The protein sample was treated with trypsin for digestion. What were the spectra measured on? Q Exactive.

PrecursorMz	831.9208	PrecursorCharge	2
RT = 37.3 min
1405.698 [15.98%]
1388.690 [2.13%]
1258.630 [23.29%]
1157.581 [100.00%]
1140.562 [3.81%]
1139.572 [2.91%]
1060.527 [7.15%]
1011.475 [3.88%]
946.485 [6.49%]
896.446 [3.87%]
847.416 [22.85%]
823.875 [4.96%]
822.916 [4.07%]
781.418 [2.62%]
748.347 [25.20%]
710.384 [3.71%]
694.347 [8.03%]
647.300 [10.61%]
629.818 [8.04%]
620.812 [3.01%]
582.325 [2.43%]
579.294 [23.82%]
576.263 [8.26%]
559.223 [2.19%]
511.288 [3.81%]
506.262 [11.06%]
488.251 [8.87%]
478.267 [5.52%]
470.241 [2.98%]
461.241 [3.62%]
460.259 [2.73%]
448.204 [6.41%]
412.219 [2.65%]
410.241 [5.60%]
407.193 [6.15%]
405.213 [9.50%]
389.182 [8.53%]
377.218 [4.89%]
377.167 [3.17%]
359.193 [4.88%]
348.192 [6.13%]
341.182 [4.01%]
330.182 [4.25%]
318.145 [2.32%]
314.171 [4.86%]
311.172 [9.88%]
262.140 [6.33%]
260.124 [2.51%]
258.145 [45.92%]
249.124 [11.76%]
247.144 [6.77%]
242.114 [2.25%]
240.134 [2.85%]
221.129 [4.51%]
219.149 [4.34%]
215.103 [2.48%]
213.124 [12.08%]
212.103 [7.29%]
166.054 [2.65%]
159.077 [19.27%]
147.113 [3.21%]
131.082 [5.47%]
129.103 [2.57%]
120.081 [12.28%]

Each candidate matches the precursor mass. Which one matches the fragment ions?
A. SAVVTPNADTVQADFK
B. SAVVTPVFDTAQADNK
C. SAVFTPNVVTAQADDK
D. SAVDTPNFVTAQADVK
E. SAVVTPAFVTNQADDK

Candidate C. b and y ions with a match: 4 for A, 4 for B, 19 for C, 4 for D and 8 for E.

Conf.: high, 99%
Peak labels: 120.081 immonium F, 129.103 y1-H2O, 131.082 a2, 147.113 y1, 159.077 b2, 212.103 PN internal, 219.149 VF-CO internal, 221.129 FT-CO internal, 240.134 b3-H2O, 247.144 VF internal, 249.124 FT internal, 258.145 b3, 262.140 y2, 311.172 PNV internal, 330.182 VFT-H2O internal, 348.192 VFT internal, 377.167 y3, 377.218 a4, 405.213 b4, 410.241 PNVV internal, 412.219 TPNV internal, 448.204 y4, 478.267 a5, 488.251 b5-H2O, 506.262 b5, 511.288 PNVVT internal, 576.263 y5, 579.294 y11^2, 582.325 PNVVTA internal, 620.812 y12-H2O^2, 629.818 y12^2, 647.300 y6, 694.347 y13-H2O^2, 748.347 y7, 822.916 parent-H2O^2, 847.416 y8, 946.485 y9, 1060.527 y10, 1139.572 y11-H2O, 1140.562 y11-NH3, 1157.581 y11, 1258.630 y12, 1405.698 y13